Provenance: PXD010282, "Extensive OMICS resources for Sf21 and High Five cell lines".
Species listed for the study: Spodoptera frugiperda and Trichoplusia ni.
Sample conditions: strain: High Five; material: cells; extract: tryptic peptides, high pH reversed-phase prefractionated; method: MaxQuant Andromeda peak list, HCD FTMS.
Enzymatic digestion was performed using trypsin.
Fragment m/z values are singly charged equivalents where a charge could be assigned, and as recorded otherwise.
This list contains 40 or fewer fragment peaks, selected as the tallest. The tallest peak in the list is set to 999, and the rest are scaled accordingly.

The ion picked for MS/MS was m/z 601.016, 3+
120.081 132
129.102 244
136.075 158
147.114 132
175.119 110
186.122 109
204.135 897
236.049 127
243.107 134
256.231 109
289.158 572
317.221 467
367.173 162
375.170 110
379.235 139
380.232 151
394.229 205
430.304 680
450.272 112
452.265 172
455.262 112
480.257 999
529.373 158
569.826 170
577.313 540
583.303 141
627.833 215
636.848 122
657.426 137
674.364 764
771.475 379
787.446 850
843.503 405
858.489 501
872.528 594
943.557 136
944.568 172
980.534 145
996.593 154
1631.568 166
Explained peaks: [(147.114, "y1"), (204.135, "y2"), (317.221, "y3"), (430.304, "y4"), (529.373, "y5"), (657.426, "y6"), (771.475, "y7"), (872.528, "y8"), (943.557, "y9"), (367.173, "b4"), (480.257, "b5"), (577.313, "b6"), (289.158, "b6(2+)"), (674.364, "b7"), (787.446, "b8"), (394.229, "b8(2+)"), (858.489, "b9"), (636.848, "b13(2+)"), (129.102, "y1-H2O"), (996.593, "y10-H2O"), (627.833, "b13-H2O(2+)"), (452.265, "a5"), (379.235, "internal PPLA"), (450.272, "internal PPLAA"), (455.262, "internal NQVL")]
Hits: {"AASHLPPLAATNQVLLGK": "confident, 99%"}
Elemental formula: C81H137N23O23; Theoretical neutral mass: 1800.0258 Da; Backbone bonds with an ion: 14 of 17; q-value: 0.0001; Protein's organism: Trichoplusia ni; Precursor neutral mass: 1800.026 Da